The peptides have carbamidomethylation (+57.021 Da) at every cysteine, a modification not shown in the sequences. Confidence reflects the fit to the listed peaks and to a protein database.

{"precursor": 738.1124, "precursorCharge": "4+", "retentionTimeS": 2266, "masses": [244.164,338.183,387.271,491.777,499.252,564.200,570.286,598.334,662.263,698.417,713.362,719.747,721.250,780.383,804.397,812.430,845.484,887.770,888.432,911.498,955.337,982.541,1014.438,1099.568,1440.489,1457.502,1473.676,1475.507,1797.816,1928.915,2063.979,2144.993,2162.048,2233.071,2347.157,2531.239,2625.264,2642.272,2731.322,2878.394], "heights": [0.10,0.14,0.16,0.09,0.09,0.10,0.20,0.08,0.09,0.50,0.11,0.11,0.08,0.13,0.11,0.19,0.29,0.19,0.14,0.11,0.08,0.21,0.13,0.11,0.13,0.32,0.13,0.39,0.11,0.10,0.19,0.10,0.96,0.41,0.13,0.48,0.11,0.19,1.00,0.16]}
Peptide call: AFAEGQLAPHSADWDENKHFPVDVLR - 0.90
Calculated monoisotopic mass: 2948.4206 Da | Explained intensity: 54% | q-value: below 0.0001 | Protein's organism: Caulobacter vibrioides | Measured neutral mass: 2948.420 Da
Peak identities:
mz,ion
387.27,y3
491.78,y8++
698.42,y6
845.48,y7
982.54,y8
2144.99,y18-NH3
2162.05,y18
2233.07,y19
2531.24,y22
2642.27,y23-H2O
2731.32,y24
2878.39,y25
Probably mixed in: MGGEGMVVDAPWPK/2 at m/z 737.35, with y2 244.16, y5 598.33, b7 662.26, y6 713.36, y7 812.43, y8 911.50

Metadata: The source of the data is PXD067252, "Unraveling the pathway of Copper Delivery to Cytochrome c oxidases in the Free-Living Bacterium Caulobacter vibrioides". Species of origin: Caulobacter vibrioides NA1000. Recorded for this sample: strain: NA1000; material: whole cells. Protease used: trypsin. Data were collected on timsTOF Pro.